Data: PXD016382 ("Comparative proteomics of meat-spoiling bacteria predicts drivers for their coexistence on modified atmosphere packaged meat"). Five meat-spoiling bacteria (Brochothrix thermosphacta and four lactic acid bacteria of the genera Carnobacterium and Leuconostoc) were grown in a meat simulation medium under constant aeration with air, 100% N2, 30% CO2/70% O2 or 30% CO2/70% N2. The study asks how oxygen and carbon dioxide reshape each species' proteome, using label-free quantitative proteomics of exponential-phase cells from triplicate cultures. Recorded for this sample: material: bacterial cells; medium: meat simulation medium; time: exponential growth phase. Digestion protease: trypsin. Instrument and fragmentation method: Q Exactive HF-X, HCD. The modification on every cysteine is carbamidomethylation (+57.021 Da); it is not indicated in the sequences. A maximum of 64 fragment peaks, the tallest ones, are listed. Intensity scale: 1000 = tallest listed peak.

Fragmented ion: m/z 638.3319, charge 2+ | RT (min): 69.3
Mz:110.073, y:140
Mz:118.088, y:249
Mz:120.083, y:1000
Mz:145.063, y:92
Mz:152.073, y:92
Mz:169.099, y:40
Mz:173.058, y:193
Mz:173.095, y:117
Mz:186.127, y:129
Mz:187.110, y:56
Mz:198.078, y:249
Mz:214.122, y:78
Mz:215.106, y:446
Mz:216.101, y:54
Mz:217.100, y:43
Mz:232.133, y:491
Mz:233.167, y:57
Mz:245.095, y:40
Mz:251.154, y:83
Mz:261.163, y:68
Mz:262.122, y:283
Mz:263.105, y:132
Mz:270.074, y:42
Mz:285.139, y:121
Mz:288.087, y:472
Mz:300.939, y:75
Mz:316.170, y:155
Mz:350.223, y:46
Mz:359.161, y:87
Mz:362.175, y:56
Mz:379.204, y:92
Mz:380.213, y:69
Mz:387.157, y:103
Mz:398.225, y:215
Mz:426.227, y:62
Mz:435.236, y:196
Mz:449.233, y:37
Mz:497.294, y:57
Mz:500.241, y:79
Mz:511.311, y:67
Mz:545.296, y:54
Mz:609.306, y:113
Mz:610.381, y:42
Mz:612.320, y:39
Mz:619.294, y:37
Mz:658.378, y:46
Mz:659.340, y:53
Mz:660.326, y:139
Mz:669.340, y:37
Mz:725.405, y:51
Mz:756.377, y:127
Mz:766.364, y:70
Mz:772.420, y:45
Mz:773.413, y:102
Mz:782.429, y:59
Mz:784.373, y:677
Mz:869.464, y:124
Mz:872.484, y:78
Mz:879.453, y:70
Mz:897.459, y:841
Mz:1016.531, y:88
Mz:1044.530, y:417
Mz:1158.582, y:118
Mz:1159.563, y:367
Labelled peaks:
- 118.09: y1 +V
- 232.13: y2 +N
- 379.20: y3 +F
- 173.06: b2 +DG
- 288.09: b3 +D
- 387.16: b4 +V
- 500.24: b5 +L
- 784.37: b7 +HF
- 897.46: b8 +L
- 449.23: b8 2+
- 1044.53: b9 +F
- 1158.58: b10 +N
- 214.12: y2-H2O
- 215.11: y2-NH3
- 362.18: y3-NH3
- 872.48: y7-NH3
- 270.07: b3-H2O
- 619.29: b6-H2O
- 766.36: b7-H2O
- 879.45: b8-H2O
- 145.06: a2
- 359.16: a4
- 756.38: a7
- 869.46: a8
- 1016.53: a9
- 233.17: int FL-CO
- 251.15: int LH
- 261.16: int FL
- 262.12: int FN
- 285.14: int HF
- 350.22: int VLH
- 398.23: int LHF
- 497.29: int VLHF
- 511.31: int LHFL
- 545.30: int HFLF
- 110.07: immonium H
- 120.08: immonium F
Proposed peptide: DGDVLHFLFNV
Confidence in the match: 0.99
Molecular formula: C60H86N14O17
Share of listed intensity explained: 74%
Backbone bonds with an ion: 8 of 10
Taxon: Brochothrix thermosphacta
Observed mass: 1274.649 Da
Order not fixed by the main ion series: D1-G2, H6-F7